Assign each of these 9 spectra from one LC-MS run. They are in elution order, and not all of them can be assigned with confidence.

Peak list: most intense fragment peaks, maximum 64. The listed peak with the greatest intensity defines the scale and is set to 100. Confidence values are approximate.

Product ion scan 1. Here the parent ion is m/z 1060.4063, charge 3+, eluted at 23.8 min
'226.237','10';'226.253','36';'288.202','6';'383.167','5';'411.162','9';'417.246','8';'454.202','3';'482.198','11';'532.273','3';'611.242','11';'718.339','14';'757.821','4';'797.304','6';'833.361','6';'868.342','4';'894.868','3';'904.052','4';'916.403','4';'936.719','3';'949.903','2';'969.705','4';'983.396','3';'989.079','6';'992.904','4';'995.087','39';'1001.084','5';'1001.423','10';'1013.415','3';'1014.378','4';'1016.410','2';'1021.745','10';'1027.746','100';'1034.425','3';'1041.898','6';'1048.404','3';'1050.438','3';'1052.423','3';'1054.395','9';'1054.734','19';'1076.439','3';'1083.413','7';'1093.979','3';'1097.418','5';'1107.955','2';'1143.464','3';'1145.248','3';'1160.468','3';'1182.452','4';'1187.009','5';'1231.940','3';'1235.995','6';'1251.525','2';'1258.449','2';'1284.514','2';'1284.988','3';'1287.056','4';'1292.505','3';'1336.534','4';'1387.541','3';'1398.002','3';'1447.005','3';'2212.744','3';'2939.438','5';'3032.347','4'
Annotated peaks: 288.20 is y(2)+ | 417.25 is y(3)+ | 532.27 is y(4)+ | 718.34 is y(6)+ | 833.36 is y(7)+ | 1014.38 is y(8)+ | 1258.45 is y(10)+ | 757.82 is y(12)++ | 1041.90 is y(17)++ | 1284.99 is y(22)++ | 411.16 is b(4)+ | 482.20 is b(5)+ | 611.24 is b(6)+ | 797.30 is b(8)+ | 868.34 is b(9)+ | 1097.42 is b(11)+ | 1083.41 is b(20)++ | 916.40 is y(8)-H3PO4+ | 1160.47 is y(10)-H3PO4+ | 992.90 is y(17)-H3PO4++ | 1236.00 is y(22)-H3PO4++ | 1034.43 is b(20)-H3PO4++ | 1182.45 is b(22)-H3PO4++ | 383.17 is a(4)+ | 454.20 is a(5)+ | 1027.75 is prec-H3PO4+++ | 1054.40 is prec-H2O+++ | 1054.73 is prec-NH3+++
Rank 1: SGEHAEGEANDS[Phospho]QSGEKKEDT[Phospho]DGEDEIR
How sure: tentative
Other candidates: SGEHAEGEANDSQS[Phospho]GEKKEDT[Phospho]DGEDEIR (tentative)
Species: Arabidopsis thaliana
Neutral mass: 3178.197 Da

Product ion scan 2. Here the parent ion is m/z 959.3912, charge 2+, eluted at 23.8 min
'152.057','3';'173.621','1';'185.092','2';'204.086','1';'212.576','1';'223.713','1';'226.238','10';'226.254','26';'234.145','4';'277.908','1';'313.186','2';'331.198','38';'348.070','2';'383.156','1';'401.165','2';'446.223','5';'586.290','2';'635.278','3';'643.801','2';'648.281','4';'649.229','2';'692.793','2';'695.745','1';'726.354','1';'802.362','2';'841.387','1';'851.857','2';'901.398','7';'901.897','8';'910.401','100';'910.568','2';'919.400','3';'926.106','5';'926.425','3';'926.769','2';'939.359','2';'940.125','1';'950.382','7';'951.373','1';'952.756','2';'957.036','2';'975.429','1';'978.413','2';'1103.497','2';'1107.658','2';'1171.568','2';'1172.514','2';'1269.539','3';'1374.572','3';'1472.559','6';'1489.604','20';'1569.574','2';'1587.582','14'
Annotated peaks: 234.15 is y(2)+ | 331.20 is y(3)+ | 446.22 is y(4)+ | 648.28 is y(6)+ | 1269.54 is y(11)+ | 635.28 is y(11)++ | 692.79 is y(12)++ | 649.23 is b(6)+ | 975.43 is b(9)+ | 1103.50 is b(10)+ | 1472.56 is b(13)+ | 1587.58 is b(14)+ | 313.19 is y(3)-H2O+ | 1171.57 is y(11)-H3PO4+ | 586.29 is y(11)-H3PO4++ | 643.80 is y(12)-H3PO4++ | 802.36 is y(15)-H3PO4++ | 401.17 is b(4)-H2O+ | 1172.51 is b(11)-H3PO4+ | 1374.57 is b(13)-H3PO4+ | 1489.60 is b(14)-H3PO4+ | 1569.57 is b(14)-H2O+ | 910.40 is prec-H3PO4++ | 950.38 is prec-H2O++ | 185.09 is internal PS
Rank 1: SETTDDGLRQS[Phospho]SDDPSK
How sure: good
Other candidates: none in contention
Formula: C71H117N22O38P
Theoretical neutral mass: 1916.7637 Da
Bond coverage: 8 of 16
Species: Arabidopsis thaliana
Neutral mass: 1916.768 Da

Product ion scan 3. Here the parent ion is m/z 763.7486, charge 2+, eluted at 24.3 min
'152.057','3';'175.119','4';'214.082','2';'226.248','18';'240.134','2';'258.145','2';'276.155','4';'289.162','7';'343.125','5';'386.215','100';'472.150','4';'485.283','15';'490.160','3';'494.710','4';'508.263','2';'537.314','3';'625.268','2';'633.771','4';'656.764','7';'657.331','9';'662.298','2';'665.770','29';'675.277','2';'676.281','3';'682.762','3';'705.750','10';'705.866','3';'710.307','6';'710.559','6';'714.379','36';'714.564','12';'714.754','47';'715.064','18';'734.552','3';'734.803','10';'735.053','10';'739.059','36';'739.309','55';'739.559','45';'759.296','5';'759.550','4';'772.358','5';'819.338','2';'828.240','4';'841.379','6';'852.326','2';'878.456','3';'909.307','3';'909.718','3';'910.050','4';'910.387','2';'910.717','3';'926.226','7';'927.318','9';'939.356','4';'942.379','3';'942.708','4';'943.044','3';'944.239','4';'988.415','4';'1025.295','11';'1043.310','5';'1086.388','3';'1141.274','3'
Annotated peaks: 175.12 is y(1)+ | 289.16 is y(3)+ | 386.22 is y(4)+ | 485.28 is y(5)+ | 657.33 is y(7)+ | 772.36 is y(8)+ | 939.36 is y(9)+ | 1086.39 is y(10)+ | 1141.27 is b(10)+ | 841.38 is y(9)-H3PO4+ | 988.42 is y(10)-H3PO4+ | 494.71 is y(10)-H3PO4++ | 214.08 is b(3)-H3PO4+ | 343.13 is b(4)-H3PO4+ | 490.16 is b(5)-H3PO4+ | 944.24 is b(9)-H3PO4+ | 1043.31 is b(10)-H3PO4+ | 714.75 is prec-H3PO4++
Rank 1: S[Phospho]SGEM[Oxidation]S[Phospho]DGDVPGGR
How sure: fair
Other candidates: SS[Phospho]GEM[Oxidation]S[Phospho]DGDVPGGR (speculative)
Neutral mass: 1525.483 Da

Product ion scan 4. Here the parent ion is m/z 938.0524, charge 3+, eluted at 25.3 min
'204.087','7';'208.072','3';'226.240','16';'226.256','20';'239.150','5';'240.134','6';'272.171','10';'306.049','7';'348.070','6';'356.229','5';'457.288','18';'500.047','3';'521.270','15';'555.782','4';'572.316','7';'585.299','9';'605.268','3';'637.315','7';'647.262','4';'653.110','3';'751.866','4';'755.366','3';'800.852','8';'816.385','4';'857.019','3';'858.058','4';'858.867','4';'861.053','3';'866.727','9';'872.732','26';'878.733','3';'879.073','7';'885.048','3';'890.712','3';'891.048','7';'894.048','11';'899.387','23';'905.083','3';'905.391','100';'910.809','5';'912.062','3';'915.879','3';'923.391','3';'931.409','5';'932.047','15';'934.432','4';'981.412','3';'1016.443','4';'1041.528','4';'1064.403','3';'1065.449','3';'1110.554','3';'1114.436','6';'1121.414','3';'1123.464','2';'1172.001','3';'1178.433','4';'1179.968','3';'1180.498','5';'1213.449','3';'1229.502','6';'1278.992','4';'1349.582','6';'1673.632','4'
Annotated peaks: 272.17 is y(2)+ | 457.29 is y(4)+ | 572.32 is y(5)+ | 816.39 is y(7)+ | 1041.53 is y(9)+ | 521.27 is y(9)++ | 800.85 is y(13)++ | 915.88 is y(15)++ | 356.23 is b(3)+ | 585.30 is b(5)+ | 1178.43 is b(19)++ | 1110.55 is y(10)-H3PO4+ | 555.78 is y(10)-H3PO4++ | 637.32 is y(11)-H3PO4++ | 751.87 is y(13)-H3PO4++ | 931.41 is y(16)-H3PO4++ | 1179.97 is y(20)-H3PO4++ | 1229.50 is y(21)-H3PO4++ | 239.15 is b(2)-H2O+ | 240.13 is b(2)-NH3+ | 755.37 is b(7)-H3PO4+ | 1673.63 is b(14)-H3PO4+ | 905.39 is prec-H3PO4+++ | 932.05 is prec-H2O+++
Rank 1: KQVNDTS[Phospho]EDDTQYS[Phospho]PKEDDGKPR
How sure: fair
Other candidates: KQVNDT[Phospho]SEDDTQYS[Phospho]PKEDDGKPR (speculative)
Neutral mass: 2811.135 Da

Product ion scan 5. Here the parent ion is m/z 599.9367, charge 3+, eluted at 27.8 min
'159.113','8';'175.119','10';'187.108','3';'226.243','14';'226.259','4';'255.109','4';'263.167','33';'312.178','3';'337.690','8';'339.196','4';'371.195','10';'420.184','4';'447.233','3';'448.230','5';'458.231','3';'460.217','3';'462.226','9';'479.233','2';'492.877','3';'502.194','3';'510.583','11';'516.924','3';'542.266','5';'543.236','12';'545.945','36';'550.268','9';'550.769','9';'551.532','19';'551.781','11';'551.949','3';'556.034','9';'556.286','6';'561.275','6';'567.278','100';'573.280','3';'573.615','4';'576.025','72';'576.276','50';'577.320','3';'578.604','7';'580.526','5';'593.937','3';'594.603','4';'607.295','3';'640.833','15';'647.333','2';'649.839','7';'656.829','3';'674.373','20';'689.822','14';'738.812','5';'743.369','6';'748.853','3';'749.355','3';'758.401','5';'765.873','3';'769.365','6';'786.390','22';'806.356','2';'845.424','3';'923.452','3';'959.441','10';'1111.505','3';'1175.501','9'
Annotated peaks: 175.12 is y(1)+ | 263.17 is y(4)++ | 420.18 is y(6)++ | 806.36 is y(13)++ | 187.11 is b(2)+ | 743.37 is b(7)+ | 959.44 is b(9)+ | 371.20 is y(6)-H3PO4++ | 479.23 is y(8)-H3PO4++ | 1175.50 is b(11)-H3PO4+ | 159.11 is a(2)+ | 567.28 is prec-H3PO4+++ | 578.60 is prec-CH4SO+++ | 593.94 is prec-H2O+++
Rank 1: SVADRVDTDM[Oxidation]S[Phospho]PPRR
How sure: good
Other candidates: none in contention
Formula: C68H117N24O29PS
Theoretical neutral mass: 1796.7877 Da
Bond coverage: 5 of 14
Neutral mass: 1796.788 Da

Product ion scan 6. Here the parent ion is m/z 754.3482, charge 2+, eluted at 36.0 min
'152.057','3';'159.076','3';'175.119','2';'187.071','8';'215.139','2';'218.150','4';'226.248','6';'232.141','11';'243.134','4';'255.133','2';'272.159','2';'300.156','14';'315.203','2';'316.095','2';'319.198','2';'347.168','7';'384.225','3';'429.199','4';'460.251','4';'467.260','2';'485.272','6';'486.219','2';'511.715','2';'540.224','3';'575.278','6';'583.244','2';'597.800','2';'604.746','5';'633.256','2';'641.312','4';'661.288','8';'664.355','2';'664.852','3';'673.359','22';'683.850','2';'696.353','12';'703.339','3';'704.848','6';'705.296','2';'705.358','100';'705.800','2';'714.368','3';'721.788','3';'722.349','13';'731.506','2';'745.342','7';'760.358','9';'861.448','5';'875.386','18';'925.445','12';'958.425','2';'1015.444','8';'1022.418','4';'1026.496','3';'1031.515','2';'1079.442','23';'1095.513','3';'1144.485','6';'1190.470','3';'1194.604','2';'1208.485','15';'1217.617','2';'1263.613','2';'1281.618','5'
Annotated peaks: 218.15 is y(2)+ | 319.20 is y(3)+ | 925.45 is y(8)+ | 1026.50 is y(9)+ | 315.20 is b(3)+ | 583.24 is b(5)+ | 861.45 is y(8)-CH4SO+ | 1095.51 is y(10)-H3PO4+ | 597.80 is y(11)-H3PO4++ | 1281.62 is y(12)-H3PO4+ | 641.31 is y(12)-H3PO4++ | 384.23 is b(4)-H3PO4+ | 485.27 is b(5)-H3PO4+ | 1263.61 is b(12)-H3PO4+ | 705.36 is prec-H3PO4++ | 722.35 is prec-CH4SO++ | 745.34 is prec-H2O++
Rank 1: KSVS[Phospho]TPFM[Oxidation]NTTAK
How sure: good
Other candidates: KSVST[Phospho]PFM[Oxidation]NTTAK (speculative)
Formula: C61H103N16O24PS
Theoretical neutral mass: 1506.6789 Da
Bond coverage: 5 of 12
Neutral mass: 1506.682 Da

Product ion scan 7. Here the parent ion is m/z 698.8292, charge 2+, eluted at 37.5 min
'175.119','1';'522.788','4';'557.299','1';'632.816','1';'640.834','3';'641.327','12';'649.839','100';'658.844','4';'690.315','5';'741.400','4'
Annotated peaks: 175.12 is y(1)+ | 741.40 is y(6)+ | 522.79 is y(8)++ | 557.30 is y(9)-H3PO4++ | 649.84 is prec-H3PO4++ | 690.32 is prec-NH3++
Rank 1: NAS[Phospho]FRPNIQNR
How sure: good
Other candidates: none in contention
Formula: C55H90N21O20P
Theoretical neutral mass: 1395.6409 Da
Bond coverage: 3 of 10
Neutral mass: 1395.644 Da

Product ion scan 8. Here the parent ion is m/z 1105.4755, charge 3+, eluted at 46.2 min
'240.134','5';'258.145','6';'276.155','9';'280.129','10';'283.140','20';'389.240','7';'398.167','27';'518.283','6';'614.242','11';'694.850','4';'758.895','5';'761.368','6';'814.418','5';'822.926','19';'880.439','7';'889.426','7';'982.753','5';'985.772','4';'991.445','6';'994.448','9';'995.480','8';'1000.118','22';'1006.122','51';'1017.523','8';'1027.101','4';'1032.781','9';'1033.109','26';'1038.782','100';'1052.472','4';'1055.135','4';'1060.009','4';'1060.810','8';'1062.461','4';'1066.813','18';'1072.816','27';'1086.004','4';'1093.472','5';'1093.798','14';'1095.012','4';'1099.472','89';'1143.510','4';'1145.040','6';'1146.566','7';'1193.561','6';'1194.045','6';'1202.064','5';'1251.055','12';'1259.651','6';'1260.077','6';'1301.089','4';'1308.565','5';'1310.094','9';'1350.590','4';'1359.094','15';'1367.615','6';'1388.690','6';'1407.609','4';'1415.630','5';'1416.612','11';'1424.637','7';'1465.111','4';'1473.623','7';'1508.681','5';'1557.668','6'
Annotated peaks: 276.16 is y(2)+ | 389.24 is y(3)+ | 518.28 is y(4)+ | 761.37 is y(6)+ | 889.43 is y(7)+ | 1017.52 is y(8)+ | 1146.57 is y(9)+ | 1259.65 is y(10)+ | 1388.69 is y(11)+ | 694.85 is y(11)++ | 758.90 is y(12)++ | 822.93 is y(13)++ | 880.44 is y(14)++ | 995.48 is y(16)++ | 1060.01 is y(17)++ | 1143.51 is y(18)++ | 1251.06 is y(20)++ | 1308.57 is y(21)++ | 1359.09 is y(22)++ | 1416.61 is y(23)++ | 1473.62 is y(24)++ | 1557.67 is y(26)++ | 1038.78 is y(26)+++ | 1062.46 is y(27)+++ | 258.15 is y(2)-H2O+ | 814.42 is y(13)-NH3++ | 1145.04 is y(19)-H3PO4++ | 1202.06 is y(20)-H3PO4++ | 1310.09 is y(22)-H3PO4++ | 1367.62 is y(23)-H3PO4++ | 1407.61 is y(23)-H2O++ | 1424.64 is y(24)-H3PO4++ | 1465.11 is y(24)-NH3++ | 1508.68 is y(26)-H3PO4++ | 280.13 is b(3)-H2O+ | 1072.82 is prec-H3PO4+++ | 1099.47 is prec-H2O+++ | 240.13 is internal APA | 283.14 is internal PAN | 398.17 is internal PAND | 614.24 is internal PANDTD
Rank 1: EAPANDTDNTS[Phospho]ETEDQKELEKQNEEIEK
How sure: good
Other candidates: EAPANDTDNT[Phospho]SETEDQKELEKQNEEIEK (speculative)
Formula: C130H209N36O63P
Theoretical neutral mass: 3313.3995 Da
Bond coverage: 22 of 27
Neutral mass: 3313.405 Da

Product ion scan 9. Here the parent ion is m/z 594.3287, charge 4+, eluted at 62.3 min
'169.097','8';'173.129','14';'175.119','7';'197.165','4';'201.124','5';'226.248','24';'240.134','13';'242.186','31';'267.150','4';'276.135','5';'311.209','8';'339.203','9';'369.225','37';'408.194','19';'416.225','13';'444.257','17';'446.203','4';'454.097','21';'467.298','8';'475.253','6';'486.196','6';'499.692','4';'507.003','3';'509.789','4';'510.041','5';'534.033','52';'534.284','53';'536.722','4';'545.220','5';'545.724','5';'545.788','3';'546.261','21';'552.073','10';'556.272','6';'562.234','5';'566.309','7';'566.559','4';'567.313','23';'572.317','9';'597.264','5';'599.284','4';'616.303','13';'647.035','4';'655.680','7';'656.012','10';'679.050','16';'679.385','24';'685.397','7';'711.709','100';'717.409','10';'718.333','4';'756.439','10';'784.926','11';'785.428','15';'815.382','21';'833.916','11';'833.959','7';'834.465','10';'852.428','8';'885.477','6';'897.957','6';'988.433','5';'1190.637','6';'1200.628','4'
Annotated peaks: 175.12 is y(1)+ | 369.23 is y(3)+ | 718.33 is y(6)+ | 815.38 is y(7)+ | 408.19 is y(7)++ | 833.92 is y(15)++ | 897.96 is y(16)++ | 655.68 is y(18)+++ | 711.71 is y(20)+++ | 534.03 is y(20)++++ | 242.19 is b(2)+ | 717.41 is y(7)-H3PO4+ | 784.93 is y(15)-H3PO4++ | 240.13 is internal PAA | 339.20 is internal PAAV | 467.30 is internal PAAVK | 534.28 is y(20)++++ iso1 | 656.01 is y(18)+++ iso1 | 785.43 is y(15)-H3PO4++ iso1
Rank 1: LKPAAVKPPEVDSVKPPAT[Phospho]PPR
How sure: good
Other candidates: none in contention
Formula: C105H177N28O32P
Theoretical neutral mass: 2373.2821 Da
Bond coverage: 8 of 21
Neutral mass: 2373.286 Da

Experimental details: The sample under study is from Arabidopsis thaliana. The study tracks how the Arabidopsis phosphoproteome responds to abscisic acid over time in shoots and roots. Two-week-old wild-type Col-0 seedlings were treated with 50 µM ABA for 0, 15, 30 and 90 min, with three independent biological replicates per condition. The protease used was trypsin. Spectra from Q Exactive, fragmentation method HCD.